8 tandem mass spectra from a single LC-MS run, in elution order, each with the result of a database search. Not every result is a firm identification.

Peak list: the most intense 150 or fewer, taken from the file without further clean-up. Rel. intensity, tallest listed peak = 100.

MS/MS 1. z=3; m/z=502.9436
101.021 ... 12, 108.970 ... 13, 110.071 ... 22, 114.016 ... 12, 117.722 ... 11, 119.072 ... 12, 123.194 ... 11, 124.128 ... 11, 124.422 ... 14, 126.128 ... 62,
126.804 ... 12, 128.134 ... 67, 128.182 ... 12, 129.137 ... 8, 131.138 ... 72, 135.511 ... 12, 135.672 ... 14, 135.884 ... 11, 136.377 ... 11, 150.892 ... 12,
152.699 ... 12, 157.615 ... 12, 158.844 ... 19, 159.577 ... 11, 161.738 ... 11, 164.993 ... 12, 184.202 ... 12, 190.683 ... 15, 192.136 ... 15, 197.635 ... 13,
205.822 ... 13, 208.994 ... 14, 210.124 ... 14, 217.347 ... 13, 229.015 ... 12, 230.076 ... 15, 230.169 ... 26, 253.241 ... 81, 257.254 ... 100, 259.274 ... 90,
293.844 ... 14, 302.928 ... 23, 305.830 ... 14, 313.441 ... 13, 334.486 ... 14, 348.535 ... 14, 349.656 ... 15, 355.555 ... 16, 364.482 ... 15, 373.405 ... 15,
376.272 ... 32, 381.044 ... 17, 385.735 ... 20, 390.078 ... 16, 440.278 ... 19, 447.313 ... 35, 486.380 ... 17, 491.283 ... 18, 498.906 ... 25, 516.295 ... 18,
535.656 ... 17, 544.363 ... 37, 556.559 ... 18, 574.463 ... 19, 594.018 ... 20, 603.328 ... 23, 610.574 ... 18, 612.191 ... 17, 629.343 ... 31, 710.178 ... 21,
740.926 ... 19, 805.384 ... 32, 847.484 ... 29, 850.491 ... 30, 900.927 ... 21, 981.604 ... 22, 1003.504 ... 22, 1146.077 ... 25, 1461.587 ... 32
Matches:
1. (tmt)-GASASSDASPAK(tmt) - fairly confident
Intensity explained: 24%; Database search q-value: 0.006; Precursor neutral mass: 1505.809 Da; Order taken from the database: G1-A4, S6-D7, A8-S9
Interpreted peaks:
* 131.138 = reporter ion
* 128.134 = reporter ion
* 126.128 = reporter ion
* 544.363 = y3
* 447.313 = y2
* 376.272 = y1
* 805.384 = b7
* 230.169 = whole tag
* 603.328 = b5
* 516.295 = b4
* 129.137 = reporter ion

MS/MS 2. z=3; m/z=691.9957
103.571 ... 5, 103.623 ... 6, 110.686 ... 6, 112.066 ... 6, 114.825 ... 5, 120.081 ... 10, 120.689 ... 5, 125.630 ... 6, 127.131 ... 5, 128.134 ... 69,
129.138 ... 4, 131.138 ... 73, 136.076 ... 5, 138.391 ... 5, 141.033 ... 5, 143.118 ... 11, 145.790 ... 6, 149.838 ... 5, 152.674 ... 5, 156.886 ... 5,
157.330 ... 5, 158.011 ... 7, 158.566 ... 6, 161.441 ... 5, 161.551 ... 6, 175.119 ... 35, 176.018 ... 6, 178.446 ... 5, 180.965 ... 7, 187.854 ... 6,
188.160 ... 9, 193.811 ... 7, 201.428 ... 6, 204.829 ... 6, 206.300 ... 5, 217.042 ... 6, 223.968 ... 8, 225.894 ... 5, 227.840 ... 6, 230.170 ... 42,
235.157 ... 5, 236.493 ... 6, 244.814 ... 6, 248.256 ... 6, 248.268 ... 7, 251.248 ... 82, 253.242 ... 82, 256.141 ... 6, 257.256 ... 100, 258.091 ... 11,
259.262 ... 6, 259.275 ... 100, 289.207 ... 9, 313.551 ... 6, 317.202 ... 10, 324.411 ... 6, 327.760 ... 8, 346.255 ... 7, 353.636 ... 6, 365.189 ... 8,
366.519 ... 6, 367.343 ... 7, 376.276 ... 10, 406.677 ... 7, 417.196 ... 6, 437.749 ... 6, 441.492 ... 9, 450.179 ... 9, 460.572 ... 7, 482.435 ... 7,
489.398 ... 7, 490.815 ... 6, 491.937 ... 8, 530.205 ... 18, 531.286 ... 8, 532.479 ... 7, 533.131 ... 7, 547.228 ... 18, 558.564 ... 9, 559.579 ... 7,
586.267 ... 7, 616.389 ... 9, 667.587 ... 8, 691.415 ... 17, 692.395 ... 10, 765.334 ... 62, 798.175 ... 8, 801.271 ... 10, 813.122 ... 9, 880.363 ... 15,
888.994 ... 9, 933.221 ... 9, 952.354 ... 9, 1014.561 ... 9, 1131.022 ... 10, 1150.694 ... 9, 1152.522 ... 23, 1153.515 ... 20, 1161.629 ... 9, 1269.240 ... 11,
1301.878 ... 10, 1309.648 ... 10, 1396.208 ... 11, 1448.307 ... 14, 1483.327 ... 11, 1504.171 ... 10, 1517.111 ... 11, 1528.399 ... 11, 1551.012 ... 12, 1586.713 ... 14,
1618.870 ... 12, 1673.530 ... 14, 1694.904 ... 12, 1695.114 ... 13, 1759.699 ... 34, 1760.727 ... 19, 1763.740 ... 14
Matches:
1. (tmt)-SC(cam)GSSK(tmt)EDAFPC(cam)DR - fairly confident
Intensity explained: 25%; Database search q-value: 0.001; Precursor neutral mass: 2072.965 Da; Order taken from the database: C2-E7, A9-F10, C12-D13
Interpreted peaks:
* 131.138 = reporter ion
* 128.134 = reporter ion
* 765.334 = y6
* 230.170 = whole tag
* 175.119 = y1
* 530.205 = y4-NH3
* 547.228 = y4
* 880.363 = y7
* 317.202 = b1
* 120.081 = F immonium
* 1309.648 = b8
* 450.179 = y3
* 289.207 = a1
* 127.131 = reporter ion
* 129.138 = reporter ion

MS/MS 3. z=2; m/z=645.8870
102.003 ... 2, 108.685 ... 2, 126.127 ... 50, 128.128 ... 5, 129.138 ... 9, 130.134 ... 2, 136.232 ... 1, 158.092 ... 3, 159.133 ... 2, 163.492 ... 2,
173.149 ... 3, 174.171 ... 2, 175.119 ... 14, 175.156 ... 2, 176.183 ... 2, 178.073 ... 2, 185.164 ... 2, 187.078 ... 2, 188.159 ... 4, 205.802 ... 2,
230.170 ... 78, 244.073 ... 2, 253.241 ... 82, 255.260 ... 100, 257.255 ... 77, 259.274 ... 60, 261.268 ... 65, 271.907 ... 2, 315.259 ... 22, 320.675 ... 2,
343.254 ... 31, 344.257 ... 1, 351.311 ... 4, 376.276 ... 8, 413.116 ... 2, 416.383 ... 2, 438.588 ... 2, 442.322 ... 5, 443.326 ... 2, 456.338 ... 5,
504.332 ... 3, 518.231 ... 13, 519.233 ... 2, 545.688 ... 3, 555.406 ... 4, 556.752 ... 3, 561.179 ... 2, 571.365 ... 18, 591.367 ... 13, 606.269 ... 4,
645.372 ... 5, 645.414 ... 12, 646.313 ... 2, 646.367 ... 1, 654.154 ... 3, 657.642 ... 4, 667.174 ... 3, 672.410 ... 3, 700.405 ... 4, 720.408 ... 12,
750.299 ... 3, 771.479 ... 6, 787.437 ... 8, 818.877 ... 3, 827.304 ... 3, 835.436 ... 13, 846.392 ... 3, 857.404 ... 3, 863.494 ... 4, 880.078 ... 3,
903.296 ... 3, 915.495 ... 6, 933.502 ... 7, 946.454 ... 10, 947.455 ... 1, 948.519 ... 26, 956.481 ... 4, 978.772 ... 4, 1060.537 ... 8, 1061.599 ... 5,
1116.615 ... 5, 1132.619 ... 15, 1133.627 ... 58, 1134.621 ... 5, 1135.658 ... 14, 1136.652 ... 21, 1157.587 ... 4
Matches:
1. (tmt)-IIDESQK(tmt) - fairly confident
Intensity explained: 31%; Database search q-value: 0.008; Precursor neutral mass: 1289.759 Da; Order taken from the database: none
Interpreted peaks:
* 230.170 = whole tag
* 126.127 = reporter ion
* 343.254 = b1
* 948.519 = y6
* 315.259 = a1
* 571.365 = b3
* 835.436 = y5
* 591.367 = y3
* 720.408 = y4
* 129.138 = reporter ion
* 787.437 = b5
* 376.276 = y1
* 915.495 = b6
* 128.128 = reporter ion
* 456.338 = b2
* 700.405 = b4
* 504.332 = y2
* 672.410 = a4
* 130.134 = reporter ion
* 344.257 = b1 isotope

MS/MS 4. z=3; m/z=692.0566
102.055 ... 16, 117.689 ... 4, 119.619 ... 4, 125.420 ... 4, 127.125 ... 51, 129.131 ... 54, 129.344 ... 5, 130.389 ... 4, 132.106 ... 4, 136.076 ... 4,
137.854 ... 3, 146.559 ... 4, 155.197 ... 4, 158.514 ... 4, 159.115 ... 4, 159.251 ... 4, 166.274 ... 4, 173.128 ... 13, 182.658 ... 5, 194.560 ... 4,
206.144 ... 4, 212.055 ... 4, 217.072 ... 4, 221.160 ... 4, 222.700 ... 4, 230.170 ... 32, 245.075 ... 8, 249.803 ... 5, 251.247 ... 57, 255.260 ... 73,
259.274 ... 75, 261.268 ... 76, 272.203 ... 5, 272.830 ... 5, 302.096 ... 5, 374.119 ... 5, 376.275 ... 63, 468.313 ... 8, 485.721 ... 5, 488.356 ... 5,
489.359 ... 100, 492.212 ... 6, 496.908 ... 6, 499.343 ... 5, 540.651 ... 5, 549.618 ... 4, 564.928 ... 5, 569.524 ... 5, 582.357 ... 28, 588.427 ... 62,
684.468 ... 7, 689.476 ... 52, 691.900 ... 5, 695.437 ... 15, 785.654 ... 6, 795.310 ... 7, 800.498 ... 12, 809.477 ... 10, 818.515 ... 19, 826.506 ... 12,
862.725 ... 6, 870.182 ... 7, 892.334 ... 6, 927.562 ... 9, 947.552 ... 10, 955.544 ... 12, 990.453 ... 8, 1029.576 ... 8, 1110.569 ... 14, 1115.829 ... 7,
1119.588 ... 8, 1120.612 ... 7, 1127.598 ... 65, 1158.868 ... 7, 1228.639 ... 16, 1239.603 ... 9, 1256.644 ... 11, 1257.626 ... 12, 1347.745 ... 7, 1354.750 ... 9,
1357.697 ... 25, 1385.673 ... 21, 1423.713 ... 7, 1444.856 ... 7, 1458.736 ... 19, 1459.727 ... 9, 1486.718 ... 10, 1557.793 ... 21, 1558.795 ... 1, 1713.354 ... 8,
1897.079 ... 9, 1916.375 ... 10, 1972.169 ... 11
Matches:
1. (tmt)-RVNINEGDEETVIK(tmt) - confident
Intensity explained: 54%; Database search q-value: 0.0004; Precursor neutral mass: 2073.148 Da; Order taken from the database: R1-N5, G7-D8
Interpreted peaks:
* 489.359 = y2
* 1127.598 = b8
* 376.275 = y1
* 588.427 = y3
* 129.131 = reporter ion
* 689.476 = y4
* 127.125 = reporter ion
* 230.170 = whole tag
* 582.357 = b3-NH3
* 1385.673 = b10
* 1458.736 = y11-NH3
* 818.515 = y5
* 1228.639 = a9
* 102.055 = E immonium
* 695.437 = b4-NH3
* 1110.569 = b8-NH3
* 800.498 = y5-H2O
* 826.506 = b5
* 955.544 = b6
* 1256.644 = b9
* 809.477 = b5-NH3
* 947.552 = y6
* 1486.718 = b11
* 1239.603 = b9-NH3
* 1459.727 = y11-NH3 isotope
* 245.075 = int(DE)
* 1119.588 = y8
* 468.313 = b2-NH3
* 302.096 = int(EGD)
* 374.119 = int(DEE)

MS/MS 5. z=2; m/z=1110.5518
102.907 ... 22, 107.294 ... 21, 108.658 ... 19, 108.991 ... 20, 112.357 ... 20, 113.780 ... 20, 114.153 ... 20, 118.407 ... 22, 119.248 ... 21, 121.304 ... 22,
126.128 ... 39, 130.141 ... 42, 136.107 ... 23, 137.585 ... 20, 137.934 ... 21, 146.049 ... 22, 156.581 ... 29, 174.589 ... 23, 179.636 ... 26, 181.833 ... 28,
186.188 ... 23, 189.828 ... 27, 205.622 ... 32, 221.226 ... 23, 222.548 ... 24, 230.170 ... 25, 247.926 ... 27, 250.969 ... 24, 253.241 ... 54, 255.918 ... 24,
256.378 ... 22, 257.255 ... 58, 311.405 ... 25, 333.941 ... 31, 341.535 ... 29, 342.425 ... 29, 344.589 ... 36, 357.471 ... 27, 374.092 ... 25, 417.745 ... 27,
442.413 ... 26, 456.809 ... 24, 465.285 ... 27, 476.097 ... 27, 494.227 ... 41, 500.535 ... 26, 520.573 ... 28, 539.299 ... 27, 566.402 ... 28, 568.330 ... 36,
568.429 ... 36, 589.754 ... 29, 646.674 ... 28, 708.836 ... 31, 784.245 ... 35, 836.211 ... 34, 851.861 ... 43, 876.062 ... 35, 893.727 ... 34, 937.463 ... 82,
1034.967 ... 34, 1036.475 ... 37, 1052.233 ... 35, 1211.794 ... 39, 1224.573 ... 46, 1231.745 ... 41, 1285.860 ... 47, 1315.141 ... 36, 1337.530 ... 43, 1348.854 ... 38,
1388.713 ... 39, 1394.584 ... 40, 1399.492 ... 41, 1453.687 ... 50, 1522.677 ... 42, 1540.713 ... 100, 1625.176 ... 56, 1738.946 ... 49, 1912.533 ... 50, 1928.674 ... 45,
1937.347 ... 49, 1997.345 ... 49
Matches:
1. (tmt)-SSYLSTQGTEPTVTSYNR - tentative
Precursor neutral mass: 2219.089 Da
Interpreted peaks:
* 1540.713 = y14
* 937.463 = y8
* 1453.687 = y13
* 1224.573 = y11
* 130.141 = reporter ion
* 126.128 = reporter ion
* 539.299 = a3
* 230.170 = whole tag

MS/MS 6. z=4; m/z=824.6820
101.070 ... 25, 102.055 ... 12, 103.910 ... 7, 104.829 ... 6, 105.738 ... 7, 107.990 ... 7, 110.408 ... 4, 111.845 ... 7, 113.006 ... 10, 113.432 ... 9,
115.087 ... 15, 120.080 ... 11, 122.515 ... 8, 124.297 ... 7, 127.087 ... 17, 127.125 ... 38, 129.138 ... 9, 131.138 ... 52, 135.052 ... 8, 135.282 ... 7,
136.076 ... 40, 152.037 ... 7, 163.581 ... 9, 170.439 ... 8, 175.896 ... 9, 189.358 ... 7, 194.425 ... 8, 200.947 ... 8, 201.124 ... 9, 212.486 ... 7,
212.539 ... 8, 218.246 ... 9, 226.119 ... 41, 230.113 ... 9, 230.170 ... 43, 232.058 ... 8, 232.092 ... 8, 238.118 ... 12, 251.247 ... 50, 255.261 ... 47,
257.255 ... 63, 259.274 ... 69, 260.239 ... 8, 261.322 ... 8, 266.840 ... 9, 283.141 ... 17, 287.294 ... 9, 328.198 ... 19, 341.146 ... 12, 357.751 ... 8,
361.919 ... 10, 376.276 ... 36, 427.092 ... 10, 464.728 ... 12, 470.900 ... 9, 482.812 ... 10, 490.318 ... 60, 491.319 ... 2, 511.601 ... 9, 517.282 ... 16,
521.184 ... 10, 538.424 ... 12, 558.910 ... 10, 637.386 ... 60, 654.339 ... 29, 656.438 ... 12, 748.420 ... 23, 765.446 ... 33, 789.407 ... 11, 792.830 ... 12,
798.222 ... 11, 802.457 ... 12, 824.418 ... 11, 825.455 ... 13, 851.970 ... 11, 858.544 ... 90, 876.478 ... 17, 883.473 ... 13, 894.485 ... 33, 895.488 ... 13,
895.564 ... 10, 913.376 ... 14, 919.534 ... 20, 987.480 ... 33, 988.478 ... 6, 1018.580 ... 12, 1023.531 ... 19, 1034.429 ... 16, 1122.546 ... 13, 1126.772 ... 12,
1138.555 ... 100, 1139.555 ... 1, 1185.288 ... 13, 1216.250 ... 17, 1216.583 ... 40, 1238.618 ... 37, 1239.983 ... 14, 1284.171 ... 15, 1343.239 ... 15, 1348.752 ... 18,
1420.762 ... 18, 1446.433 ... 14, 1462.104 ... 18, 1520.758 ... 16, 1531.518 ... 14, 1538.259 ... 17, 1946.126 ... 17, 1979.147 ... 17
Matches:
1. (tmt)-K(tmt)VGDPYETATQQGPQVDEEQFNK(tmt) - fairly confident
Intensity explained: 38%; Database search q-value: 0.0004; Precursor neutral mass: 3294.699 Da; Order taken from the database: K1-D4, P5-T8, A9-V16
Interpreted peaks:
* 1138.555 = y7
* 858.544 = b4
* 490.318 = y2
* 637.386 = y3
* 131.138 = reporter ion
* 230.170 = whole tag
* 136.076 = Y immonium
* 127.125 = reporter ion
* 376.276 = y1
* 894.485 = y5
* 765.446 = y4
* 101.070 = Q immonium
* 748.420 = y4-NH3
* 1023.531 = y6
* 1348.752 = b8
* 283.141 = int(QGP)
* 876.478 = y5-H2O
* 895.488 = y5 isotope
* 102.055 = E immonium
* 120.080 = F immonium
* 129.138 = reporter ion
* 491.319 = y2 isotope
* 1139.555 = y7 isotope

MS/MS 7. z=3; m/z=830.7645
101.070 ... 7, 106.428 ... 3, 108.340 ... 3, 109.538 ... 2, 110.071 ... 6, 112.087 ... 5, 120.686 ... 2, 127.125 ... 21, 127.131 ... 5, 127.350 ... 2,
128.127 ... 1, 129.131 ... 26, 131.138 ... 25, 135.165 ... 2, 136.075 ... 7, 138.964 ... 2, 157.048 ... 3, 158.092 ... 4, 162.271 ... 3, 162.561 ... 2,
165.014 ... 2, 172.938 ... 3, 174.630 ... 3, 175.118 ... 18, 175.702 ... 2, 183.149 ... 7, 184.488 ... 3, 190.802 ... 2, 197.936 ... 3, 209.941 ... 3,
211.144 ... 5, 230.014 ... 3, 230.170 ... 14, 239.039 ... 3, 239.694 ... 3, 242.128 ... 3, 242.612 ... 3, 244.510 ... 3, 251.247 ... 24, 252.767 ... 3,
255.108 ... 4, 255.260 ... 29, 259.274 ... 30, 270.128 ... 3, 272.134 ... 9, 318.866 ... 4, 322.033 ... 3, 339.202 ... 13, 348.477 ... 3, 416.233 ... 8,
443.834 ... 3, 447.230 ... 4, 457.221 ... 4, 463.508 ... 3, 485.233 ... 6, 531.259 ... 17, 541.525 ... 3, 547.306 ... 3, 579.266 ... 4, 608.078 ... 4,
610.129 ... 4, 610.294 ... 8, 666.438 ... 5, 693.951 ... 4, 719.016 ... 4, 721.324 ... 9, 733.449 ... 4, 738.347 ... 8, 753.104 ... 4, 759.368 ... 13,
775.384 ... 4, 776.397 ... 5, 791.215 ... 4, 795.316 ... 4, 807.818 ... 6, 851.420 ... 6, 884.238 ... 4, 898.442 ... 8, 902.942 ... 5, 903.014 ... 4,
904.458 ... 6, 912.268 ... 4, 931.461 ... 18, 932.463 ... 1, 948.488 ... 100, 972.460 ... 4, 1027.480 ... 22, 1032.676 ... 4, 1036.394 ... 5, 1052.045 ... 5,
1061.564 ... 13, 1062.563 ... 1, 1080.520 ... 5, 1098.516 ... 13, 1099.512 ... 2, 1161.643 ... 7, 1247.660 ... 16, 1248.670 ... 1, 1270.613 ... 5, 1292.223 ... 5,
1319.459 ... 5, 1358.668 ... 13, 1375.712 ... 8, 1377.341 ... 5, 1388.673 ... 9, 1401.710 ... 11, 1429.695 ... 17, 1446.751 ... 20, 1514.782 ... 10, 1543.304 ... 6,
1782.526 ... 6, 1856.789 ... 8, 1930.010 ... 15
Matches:
1. (tmt)-ADDLDREAQSVIPLQYGTNR - confident
Intensity explained: 56%; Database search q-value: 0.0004; Precursor neutral mass: 2489.272 Da; Order taken from the database: A1-D2, L4-D5, R6-E7, S10-V11, G17-N19
Interpreted peaks:
* 948.488 = y8
* 129.131 = reporter ion
* 131.138 = reporter ion
* 1027.480 = b7-NH3
* 127.125 = reporter ion
* 1446.751 = y13
* 175.118 = y1
* 931.461 = y8-NH3
* 531.259 = b3
* 1429.695 = b11
* 1247.660 = y11
* 230.170 = whole tag
* 1061.564 = y9
* 339.202 = int(PLQ)
* 759.368 = b5
* 1098.516 = b8-NH3
* 1401.710 = a11
* 721.324 = y6-NH3
* 272.134 = y2-NH3
* 610.294 = y5
* 1375.712 = y12
* 416.233 = b2
* 738.347 = y6
* 898.442 = b6-NH3
* 183.149 = int(IP-CO)
* 136.075 = Y immonium
* 101.070 = Q immonium
* 851.420 = y7
* 127.131 = reporter ion
* 112.087 = R-NH3 immonium
* 211.144 = int(IP)
* 447.230 = y4
* 158.092 = y1-NH3
* 1099.512 = b8-NH3 isotope
* 1248.670 = y11 isotope
* 128.127 = reporter ion
* 1062.563 = y9 isotope
* 932.463 = y8-NH3 isotope

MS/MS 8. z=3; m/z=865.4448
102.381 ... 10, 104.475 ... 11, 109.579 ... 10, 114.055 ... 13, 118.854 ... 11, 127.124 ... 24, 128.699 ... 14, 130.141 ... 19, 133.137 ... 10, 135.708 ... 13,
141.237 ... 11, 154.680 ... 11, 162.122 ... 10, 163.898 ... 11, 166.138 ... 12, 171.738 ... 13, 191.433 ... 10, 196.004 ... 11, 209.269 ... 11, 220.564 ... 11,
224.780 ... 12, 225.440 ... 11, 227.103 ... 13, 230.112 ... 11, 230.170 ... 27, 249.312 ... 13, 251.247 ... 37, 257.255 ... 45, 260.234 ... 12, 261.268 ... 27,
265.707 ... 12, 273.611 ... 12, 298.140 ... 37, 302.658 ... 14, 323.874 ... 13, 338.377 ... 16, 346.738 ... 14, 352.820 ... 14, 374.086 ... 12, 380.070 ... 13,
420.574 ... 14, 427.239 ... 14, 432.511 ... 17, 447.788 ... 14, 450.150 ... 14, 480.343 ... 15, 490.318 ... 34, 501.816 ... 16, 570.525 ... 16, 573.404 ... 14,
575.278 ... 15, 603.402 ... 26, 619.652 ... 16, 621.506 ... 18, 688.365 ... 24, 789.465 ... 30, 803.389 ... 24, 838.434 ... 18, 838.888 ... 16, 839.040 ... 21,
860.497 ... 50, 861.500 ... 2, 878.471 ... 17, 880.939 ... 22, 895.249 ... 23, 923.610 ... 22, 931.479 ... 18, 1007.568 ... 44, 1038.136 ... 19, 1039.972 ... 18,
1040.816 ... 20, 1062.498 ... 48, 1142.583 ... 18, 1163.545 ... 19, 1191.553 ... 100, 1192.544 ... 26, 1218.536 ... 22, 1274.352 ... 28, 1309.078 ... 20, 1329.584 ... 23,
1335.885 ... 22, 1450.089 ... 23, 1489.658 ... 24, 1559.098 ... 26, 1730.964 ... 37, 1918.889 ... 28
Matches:
1. (tmt)-ANC(cam)IDSTAEPEAVFAGELNK(tmt) - confident
Intensity explained: 29%; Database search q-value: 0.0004; Precursor neutral mass: 2593.313 Da; Order taken from the database: A1-C3, S6-A8, P10-V13, G16-E17, N19-K20
Interpreted peaks:
* 1191.553 = b9
* 860.497 = y6
* 1062.498 = b8
* 1007.568 = y7
* 298.140 = int(AEP)
* 490.318 = y2
* 789.465 = y5
* 230.170 = whole tag
* 603.402 = y3
* 803.389 = b5
* 127.124 = reporter ion
* 688.365 = b4
* 130.141 = reporter ion
* 575.278 = b3
* 861.500 = y6 isotope

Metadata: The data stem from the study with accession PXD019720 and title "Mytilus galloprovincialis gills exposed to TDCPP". Origin (species): Mytilus galloprovincialis. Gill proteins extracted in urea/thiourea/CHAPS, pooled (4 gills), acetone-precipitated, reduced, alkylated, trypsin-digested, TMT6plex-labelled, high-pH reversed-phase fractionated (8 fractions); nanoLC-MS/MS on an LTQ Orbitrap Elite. Sample details: run type: fraction series; material: gills; mixed conditions: control, solvent control (acetone) and TDCPP 10 µg/L at 7 and 28 days; extract: high pH reversed-phase peptide fraction; fraction: fraction 3. Digest: trypsin. Recorded on LTQ Orbitrap Elite.